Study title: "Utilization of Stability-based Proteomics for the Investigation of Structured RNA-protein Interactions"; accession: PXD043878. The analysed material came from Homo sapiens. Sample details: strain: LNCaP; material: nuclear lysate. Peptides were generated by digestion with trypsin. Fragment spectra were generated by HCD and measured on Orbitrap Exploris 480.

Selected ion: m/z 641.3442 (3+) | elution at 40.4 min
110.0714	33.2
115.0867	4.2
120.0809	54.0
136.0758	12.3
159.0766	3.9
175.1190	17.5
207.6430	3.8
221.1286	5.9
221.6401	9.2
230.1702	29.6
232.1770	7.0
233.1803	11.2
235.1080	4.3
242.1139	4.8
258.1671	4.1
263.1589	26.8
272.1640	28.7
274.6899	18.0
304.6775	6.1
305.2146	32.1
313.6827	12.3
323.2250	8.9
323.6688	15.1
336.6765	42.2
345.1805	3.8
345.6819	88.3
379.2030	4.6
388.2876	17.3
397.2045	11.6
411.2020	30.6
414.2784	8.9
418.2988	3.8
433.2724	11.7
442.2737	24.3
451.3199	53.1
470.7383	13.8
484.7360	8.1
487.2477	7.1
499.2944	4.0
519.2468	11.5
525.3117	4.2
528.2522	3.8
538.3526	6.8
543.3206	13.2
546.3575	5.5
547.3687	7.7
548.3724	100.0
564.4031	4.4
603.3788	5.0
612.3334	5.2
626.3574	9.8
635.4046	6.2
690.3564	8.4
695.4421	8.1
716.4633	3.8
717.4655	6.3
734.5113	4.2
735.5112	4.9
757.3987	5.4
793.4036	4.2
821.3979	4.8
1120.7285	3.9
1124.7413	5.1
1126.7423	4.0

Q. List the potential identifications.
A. (tmtpro)-HTM(ox)MFSATFPK(tmtpro), very strong

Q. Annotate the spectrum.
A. 451.3199 is y1, 548.3724 is y2, 274.6899 is y2(2+), 695.4421 is y3, 442.2737 is b1, 221.6401 is b1(2+), 543.3206 is b2, 272.1640 is b2(2+), 690.3564 is b3, 345.6819 is b3(2+), 821.3979 is b4, 411.2020 is b4(2+), 484.7360 is b5(2+), 528.2522 is b6(2+), 525.3117 is b2-H2O, 263.1589 is b2-H2O(2+), 626.3574 is b3-CH4SO, 336.6765 is b3-H2O(2+), 757.3987 is b4-CH4SO, 519.2468 is b6-H2O(2+), 414.2784 is a1, 793.4036 is a4, 159.0766 is internal-SA, 235.1080 is internal-FS, 110.0714 is imm H, 120.0809 is imm F, 305.2146 is tag ion

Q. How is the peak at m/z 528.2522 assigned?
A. m/z 528.2522 is due to b6(2+), that is, the first 6 residues (HTMMFS), charge 2+.

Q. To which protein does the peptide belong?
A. ATP-dependent RNA helicase DDX3X (DDX3X, O00571), residues 377 to 387 (shared; other genes: 1).